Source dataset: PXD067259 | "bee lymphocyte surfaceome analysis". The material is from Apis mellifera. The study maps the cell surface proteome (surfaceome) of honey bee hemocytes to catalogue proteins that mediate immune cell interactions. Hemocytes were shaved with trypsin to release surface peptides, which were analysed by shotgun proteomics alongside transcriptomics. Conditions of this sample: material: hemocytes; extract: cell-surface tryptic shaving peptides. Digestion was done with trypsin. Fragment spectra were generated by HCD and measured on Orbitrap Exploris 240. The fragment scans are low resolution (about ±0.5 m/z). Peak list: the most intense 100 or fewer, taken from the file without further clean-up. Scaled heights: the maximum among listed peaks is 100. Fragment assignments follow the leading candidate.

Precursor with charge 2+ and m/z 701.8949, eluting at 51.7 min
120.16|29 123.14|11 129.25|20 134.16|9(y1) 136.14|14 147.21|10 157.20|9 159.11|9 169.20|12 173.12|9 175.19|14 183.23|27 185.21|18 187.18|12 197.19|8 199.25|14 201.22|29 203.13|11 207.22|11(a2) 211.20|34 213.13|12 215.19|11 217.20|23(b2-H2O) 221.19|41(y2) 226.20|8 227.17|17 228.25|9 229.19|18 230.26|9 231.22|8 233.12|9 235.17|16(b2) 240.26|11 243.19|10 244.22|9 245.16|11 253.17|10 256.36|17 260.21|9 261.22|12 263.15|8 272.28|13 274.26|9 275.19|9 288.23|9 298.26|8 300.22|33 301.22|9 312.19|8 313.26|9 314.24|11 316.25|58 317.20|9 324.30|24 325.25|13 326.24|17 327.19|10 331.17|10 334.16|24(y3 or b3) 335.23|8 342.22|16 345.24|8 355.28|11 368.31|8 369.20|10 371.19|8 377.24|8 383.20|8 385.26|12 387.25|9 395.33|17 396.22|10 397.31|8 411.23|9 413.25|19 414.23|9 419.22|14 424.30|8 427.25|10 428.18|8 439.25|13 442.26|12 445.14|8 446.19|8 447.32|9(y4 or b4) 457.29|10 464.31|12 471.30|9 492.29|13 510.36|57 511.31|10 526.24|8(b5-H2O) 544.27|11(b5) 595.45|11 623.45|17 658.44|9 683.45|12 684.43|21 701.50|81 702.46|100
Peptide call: FSVIPILADILSD - long shot, 30% or something else - likely, 70%